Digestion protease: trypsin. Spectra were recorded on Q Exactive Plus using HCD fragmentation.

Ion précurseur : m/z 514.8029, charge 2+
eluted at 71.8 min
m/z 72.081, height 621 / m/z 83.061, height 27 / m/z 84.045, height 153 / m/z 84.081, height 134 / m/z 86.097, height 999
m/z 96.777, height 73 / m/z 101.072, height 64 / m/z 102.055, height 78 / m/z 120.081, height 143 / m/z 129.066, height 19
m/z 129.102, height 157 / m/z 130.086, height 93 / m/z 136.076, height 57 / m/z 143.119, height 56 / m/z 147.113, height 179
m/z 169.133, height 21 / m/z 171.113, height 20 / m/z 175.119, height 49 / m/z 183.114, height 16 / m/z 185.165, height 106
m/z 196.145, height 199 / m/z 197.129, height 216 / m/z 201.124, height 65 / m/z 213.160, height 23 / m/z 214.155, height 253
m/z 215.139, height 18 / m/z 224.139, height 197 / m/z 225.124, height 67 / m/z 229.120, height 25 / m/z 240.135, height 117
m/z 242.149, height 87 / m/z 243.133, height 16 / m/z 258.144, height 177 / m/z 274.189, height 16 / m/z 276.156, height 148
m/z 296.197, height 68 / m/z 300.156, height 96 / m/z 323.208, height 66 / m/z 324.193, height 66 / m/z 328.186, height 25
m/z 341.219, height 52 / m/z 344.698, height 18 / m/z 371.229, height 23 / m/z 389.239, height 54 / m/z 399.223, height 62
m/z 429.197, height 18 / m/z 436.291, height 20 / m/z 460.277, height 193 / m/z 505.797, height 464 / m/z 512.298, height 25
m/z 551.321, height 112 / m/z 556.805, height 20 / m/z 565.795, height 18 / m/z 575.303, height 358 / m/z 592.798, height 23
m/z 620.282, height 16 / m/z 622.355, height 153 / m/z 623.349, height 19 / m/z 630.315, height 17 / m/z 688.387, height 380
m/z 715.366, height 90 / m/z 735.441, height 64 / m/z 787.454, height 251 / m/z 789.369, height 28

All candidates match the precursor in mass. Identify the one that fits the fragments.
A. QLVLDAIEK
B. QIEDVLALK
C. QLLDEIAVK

Answer: A
Matched b and y fragment ions: 10 for A, 3 for B and 3 for C.

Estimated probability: 0.99
Annotation:
  72.081 imm V
  84.045 imm E-H2O
  84.081 imm K-NH3
  86.097 imm L/I
  101.072 a(1)
  102.055 imm E
  129.102 y(1)-H2O
  130.086 y(1)-NH3
  147.113 y(1)
  185.165 internal-LV-CO
  201.124 internal-LD-CO
  213.160 internal-LV
  214.155 a(2)
  215.139 internal-IE-CO
  224.139 b(2)-H2O
  225.124 b(2)-NH3
  229.120 internal-LD
  242.149 b(2)
  243.133 internal-IE
  258.144 y(2)-H2O
  276.156 y(2)
  300.156 internal-LDA
  323.208 b(3)-H2O
  324.193 b(3)-NH3
  328.186 internal-VLD
  341.219 b(3)
  344.698 y(6)++
  371.229 y(3)-H2O
  389.239 y(3)
  399.223 internal-VLDA
  429.197 internal-DAIE
  436.291 b(4)-H2O
  460.277 y(4)
  505.797 prec-H2O++
  551.321 b(5)-H2O
  575.303 y(5)
  622.355 b(6)-H2O
  688.387 y(6)
  735.441 b(7)-H2O
  787.454 y(7)